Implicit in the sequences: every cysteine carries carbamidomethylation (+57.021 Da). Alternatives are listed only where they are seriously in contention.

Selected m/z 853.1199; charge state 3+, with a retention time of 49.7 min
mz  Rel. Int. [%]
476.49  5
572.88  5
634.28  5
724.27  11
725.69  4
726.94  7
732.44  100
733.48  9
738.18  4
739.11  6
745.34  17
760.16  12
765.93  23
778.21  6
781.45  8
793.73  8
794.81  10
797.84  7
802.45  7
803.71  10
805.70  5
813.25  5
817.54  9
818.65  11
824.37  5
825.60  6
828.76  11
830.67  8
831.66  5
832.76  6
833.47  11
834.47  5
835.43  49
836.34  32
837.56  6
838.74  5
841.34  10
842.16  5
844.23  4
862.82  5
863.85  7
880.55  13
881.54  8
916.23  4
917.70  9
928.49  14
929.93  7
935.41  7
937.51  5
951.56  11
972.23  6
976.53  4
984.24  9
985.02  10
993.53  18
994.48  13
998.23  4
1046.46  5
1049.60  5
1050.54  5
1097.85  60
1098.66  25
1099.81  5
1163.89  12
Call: DFTPELQASYQKVVAGVANALAHK (0.90)
Elemental formula: C115H181N31O35; Monoisotopic mass: 2556.3336 Da; Precursor mass error: +1.7 ppm; Share of listed intensity explained: 39%; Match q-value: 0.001; Protein match: Hemoglobin subunit beta (HBB, P02062); Residues: 121-144; Neutral mass: 2556.338 Da
What each peak is: 724.27: y7; 880.55: y9; 951.56: y10; 828.76: y16++; 928.49: y18++; 985.02: y19++; 1097.85: y21++; 732.44: y21+++; 765.93: y22+++; 917.70: b17++; 745.34: b13-H2O++; 881.54: y9 M+1

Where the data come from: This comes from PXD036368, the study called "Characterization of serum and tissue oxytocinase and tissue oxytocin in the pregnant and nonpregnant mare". The sample was obtained from Equus caballus. Cleaved with trypsin. Spectrometer: Orbitrap Fusion. Fragments were measured at unit resolution, so match them within 0.5 m/z.